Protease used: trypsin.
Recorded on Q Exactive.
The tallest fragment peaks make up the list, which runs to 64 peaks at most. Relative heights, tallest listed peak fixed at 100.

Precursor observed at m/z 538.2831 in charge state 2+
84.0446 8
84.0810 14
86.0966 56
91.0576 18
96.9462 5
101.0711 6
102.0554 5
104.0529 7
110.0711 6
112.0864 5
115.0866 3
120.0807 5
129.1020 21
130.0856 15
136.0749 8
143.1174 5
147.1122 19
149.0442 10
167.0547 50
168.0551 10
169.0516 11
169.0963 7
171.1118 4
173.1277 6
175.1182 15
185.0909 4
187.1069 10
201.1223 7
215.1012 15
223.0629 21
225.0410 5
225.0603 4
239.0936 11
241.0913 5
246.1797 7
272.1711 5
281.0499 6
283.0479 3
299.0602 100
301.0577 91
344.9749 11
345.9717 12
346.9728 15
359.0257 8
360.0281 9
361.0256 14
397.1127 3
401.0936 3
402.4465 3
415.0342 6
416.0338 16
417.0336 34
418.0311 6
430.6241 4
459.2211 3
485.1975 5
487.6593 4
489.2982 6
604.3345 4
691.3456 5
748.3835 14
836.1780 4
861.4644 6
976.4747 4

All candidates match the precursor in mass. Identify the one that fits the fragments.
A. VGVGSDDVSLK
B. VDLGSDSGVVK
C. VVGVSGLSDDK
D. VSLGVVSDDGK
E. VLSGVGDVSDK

B, that is, VDLGSDSGVVK.

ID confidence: near certain, 99%
Ion assignments: 84.08 = immonium K-NH3 | 86.10 = immonium L/I | 129.10 = y1-H2O | 130.09 = y1-NH3 | 147.11 = y1 | 187.11 = a2 | 215.10 = b2 | 246.18 = y2 | 489.30 = y5 | 604.33 = y6 | 748.38 = y8 | 861.46 = y9